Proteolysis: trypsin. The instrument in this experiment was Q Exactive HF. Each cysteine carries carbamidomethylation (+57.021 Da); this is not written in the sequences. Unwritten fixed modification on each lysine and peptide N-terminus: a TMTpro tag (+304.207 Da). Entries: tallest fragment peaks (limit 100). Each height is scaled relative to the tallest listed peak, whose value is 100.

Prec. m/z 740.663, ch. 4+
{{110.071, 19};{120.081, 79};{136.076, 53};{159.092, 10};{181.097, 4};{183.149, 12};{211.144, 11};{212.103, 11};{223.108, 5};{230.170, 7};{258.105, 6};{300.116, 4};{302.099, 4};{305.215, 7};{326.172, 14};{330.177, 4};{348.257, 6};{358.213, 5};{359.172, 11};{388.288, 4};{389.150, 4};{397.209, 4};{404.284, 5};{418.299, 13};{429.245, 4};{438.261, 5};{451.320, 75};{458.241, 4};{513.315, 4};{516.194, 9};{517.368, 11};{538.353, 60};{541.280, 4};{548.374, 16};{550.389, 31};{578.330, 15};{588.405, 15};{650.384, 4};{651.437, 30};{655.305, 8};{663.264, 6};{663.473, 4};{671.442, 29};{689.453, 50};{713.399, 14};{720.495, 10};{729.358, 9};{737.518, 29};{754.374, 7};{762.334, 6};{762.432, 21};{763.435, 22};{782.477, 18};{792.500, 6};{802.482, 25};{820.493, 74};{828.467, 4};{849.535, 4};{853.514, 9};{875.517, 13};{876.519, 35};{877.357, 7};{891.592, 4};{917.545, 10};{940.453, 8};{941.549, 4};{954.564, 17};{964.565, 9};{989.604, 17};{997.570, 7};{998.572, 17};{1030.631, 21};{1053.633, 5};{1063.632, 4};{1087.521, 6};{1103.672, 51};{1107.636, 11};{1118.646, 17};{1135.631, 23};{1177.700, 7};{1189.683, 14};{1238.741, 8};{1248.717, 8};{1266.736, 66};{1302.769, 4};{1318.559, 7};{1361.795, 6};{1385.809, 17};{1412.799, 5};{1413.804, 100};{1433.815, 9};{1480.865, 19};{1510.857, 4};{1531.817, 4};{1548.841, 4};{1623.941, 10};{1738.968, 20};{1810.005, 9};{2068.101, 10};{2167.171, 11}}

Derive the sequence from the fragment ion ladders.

From precursor m/z 740.663 and charge 4+, the neutral mass comes to 2958.623 Da.

y ions in order from the C-terminus, measured from water plus a proton (19.018):
y1 451.320: +432.302 = K(+304.21)
y2 538.353: +87.033 = S
y3 651.437: +113.084 = L/I
y4 782.477: +131.040 = M
y5 853.514: +71.037 = A
y6 954.564: +101.050 = T
y7 1053.633: +99.069 = V
MH+ minus the last y ion: 1906.00 = unidentified residues

From a start of one proton (1.007), the b ions read from the N-terminal end:
b1 418.299: +417.292 = L/I with the terminal +304.21
b2 517.368: +99.069 = V
b3 588.405: +71.037 = A
b4 689.453: +101.048 = T
b5 820.493: +131.040 = M
b6 917.545: +97.052 = P
b7 1030.631: +113.086 = L/I
b8 1177.700: +147.069 = F
b 1433.815: +256.115 = tentatively Q + Q
b 1548.841: +115.026 = D

Given the precursor mass, the b ion at 1548.841 and the y ion at 1053.633 break bonds that are 358.16 apart: unidentified residues

Together the steps give LVATMPLF[256.115 Da]D[358.16 Da]VTAMLSK, with each open stretch written as its mass. L = Leu or Ile.

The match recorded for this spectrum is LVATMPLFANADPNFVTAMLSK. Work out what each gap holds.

The gap of 256.115 is ANA, calculated 256.117.
The gap of 358.16 is PNF, calculated 358.164.
The whole peptide comes to 2958.621 Da, against 2958.623 measured.

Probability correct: 99%
Marked peaks:
immonium F	120.081
y1	451.320
b5	820.493
y2	538.353
b4	689.453
y3	651.437
b4-H2O	671.442
b5-H2O	802.482
b7	1030.631
y4	782.477
y6	954.564
b3	588.405
b1	418.299
internal PNF	359.172
b2	517.368
b6	917.545
y5	853.514
b11	1433.815
b8	1177.700
whole tag	305.215
a5	792.500
internal PLF	358.213
y7	1053.633
b12-NH3	1531.817
internal PNFV	458.241
b12	1548.841